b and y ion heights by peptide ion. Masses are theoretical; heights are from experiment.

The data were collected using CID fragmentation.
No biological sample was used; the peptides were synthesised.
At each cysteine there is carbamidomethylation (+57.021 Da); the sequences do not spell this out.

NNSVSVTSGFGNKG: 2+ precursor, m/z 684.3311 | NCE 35
204.134 : 10 = y2
229.093 : 90 = b2
316.125 : 50 = b3
333.664 : 20 = y7 2+
375.199 : 110 = y4
384.188 : 10 = y8 2+
415.194 : 80 = b4
477.238 : 30 = y10 2+
502.226 : 50 = b5
522.267 : 70 = y5
526.772 : 30 = y11 2+
570.288 : 80 = y12 2+
579.289 : 160 = y6
601.294 : 110 = b6
627.310 : 170 = y13 2+
646.815 : 590 = b13 2+
666.321 : 1000 = y7
702.342 : 40 = b7
767.368 : 400 = y8
789.374 : 50 = b8
846.395 : 20 = b9
866.437 : 200 = y9
953.469 : 830 = y10
993.464 : 70 = b10
1050.485 : 50 = b11
1052.537 : 200 = y11
1139.569 : 170 = y12
1164.528 : 60 = b12

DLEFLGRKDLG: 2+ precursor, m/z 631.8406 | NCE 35
229.118 : 210 = b2
358.161 : 230 = b3
379.730 : 20 = y7 2+
416.222 : 30 = b7 2+
432.245 : 50 = y4
453.264 : 340 = y8 2+
480.269 : 120 = b8 2+
505.229 : 170 = b4
517.785 : 460 = y9 2+
537.783 : 1000 = b9 2+
574.327 : 580 = y10 2+
588.346 : 110 = y5
594.325 : 220 = b10 2+
618.313 : 80 = b5
645.368 : 630 = y6
675.335 : 30 = b6
758.452 : 460 = y7
831.436 : 150 = b7
905.520 : 450 = y8
959.531 : 170 = b8
1034.563 : 160 = y9
1074.558 : 60 = b9

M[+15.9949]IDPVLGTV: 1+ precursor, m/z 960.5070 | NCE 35
376.154 : 130 = b3
389.239 : 10 = y4
473.206 : 20 = b4
572.275 : 460 = b5
585.361 : 400 = y6
685.359 : 1000 = b6
700.388 : 150 = y7
742.380 : 340 = b7
843.428 : 690 = b8

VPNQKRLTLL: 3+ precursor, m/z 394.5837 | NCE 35
132.102 : 30 = y1
362.217 : 180 = b6 2+
469.283 : 10 = b8 2+
493.311 : 110 = y8 2+
525.825 : 440 = b9 2+
541.838 : 1000 = y9 2+

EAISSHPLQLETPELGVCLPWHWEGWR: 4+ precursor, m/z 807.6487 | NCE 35
482.248 : 11 = b9 2+
538.790 : 21 = b10 2+
547.262 : 11 = y4
577.270 : 42 = y8 2+
603.312 : 42 = b11 2+
625.294 : 11 = b6
633.812 : 21 = y9 2+
641.310 : 916 = y15 3+
653.836 : 126 = b12 2+
674.993 : 253 = y16 3+
702.362 : 42 = b13 2+
713.827 : 95 = y10 2+
718.007 : 42 = y17 3+
722.347 : 21 = b7
733.342 : 21 = y5
755.702 : 42 = y18 3+
763.362 : 158 = y11 2+
766.883 : 42 = b14 2+
791.872 : 495 = y12 2+
823.425 : 63 = b15 2+
835.431 : 11 = b8
848.414 : 126 = y13 2+
851.936 : 32 = b16 2+
868.434 : 32 = y21 3+
870.401 : 21 = y6
894.444 : 11 = b23 3+
901.470 : 21 = b17 2+
912.936 : 42 = y14 2+
914.120 : 32 = y22 3+
937.458 : 11 = b24 3+
943.131 : 53 = y23 3+
961.462 : 1000 = y15 2+
963.489 : 53 = b9
972.141 : 168 = y24 3+
981.485 : 11 = b18 2+
1009.836 : 179 = y25 3+
1011.986 : 316 = y16 2+
1038.027 : 21 = b19 2+
1076.573 : 105 = b10
1133.049 : 32 = y18 2+
1153.533 : 21 = y8
1205.616 : 32 = b11
1253.620 : 21 = y20 2+
1306.664 : 63 = b12

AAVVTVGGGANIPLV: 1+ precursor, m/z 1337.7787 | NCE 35
783.436 : 20 = b10
797.452 : 30 = y9
896.520 : 10 = y10
897.479 : 70 = b11
1010.563 : 1000 = b12
1220.700 : 60 = b14